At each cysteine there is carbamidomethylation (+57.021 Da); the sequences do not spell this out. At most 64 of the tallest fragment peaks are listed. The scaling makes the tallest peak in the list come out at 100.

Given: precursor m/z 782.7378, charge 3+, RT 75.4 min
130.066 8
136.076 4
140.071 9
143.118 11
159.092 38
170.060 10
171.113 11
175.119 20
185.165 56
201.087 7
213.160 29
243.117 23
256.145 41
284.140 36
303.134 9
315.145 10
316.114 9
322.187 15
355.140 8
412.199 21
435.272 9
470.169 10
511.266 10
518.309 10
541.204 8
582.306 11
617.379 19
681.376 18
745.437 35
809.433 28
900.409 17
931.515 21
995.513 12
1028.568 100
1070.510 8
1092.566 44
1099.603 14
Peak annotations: y1 175.119, y2 322.187, y3 435.272, y4 582.306, y5 681.376, y6 809.433, y7 995.513, y8 1092.566, b2 213.160, b8 900.409, b10 1070.510, y4-CH4SO 518.309, y5-CH4SO 617.379, y6-CH4SO 745.437, y7-CH4SO 931.515, y8-CH4SO 1028.568, y9-CH4SO 1099.603, a2 185.165, int LG-CO 143.118, int LG 171.113, int AE 201.087, int PW-CO 256.145, int PW 284.140, int WQ 315.145, int DAE 316.114, int PWQ 412.199, int PWQV 511.266, imm W 159.092
Likeliest peptide: IVEGWDAELGLAPWQVM(ox)IFR (prob. 0.99)
Mass error: +1.6 ppm
Cleavages seen: 11 of 19
From protein: Prothrombin (F2, F7BFJ1)
Protein positions: 364-383
Measured neutral mass: 2345.192 Da
Order taken from the database: I1-V2, E3-E8, L9-G10, L11-A12

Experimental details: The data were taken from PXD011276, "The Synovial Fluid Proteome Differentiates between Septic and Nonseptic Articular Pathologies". The sample was sourced from Equus caballus. The protease here was trypsin. MS/MS acquired on Q Exactive.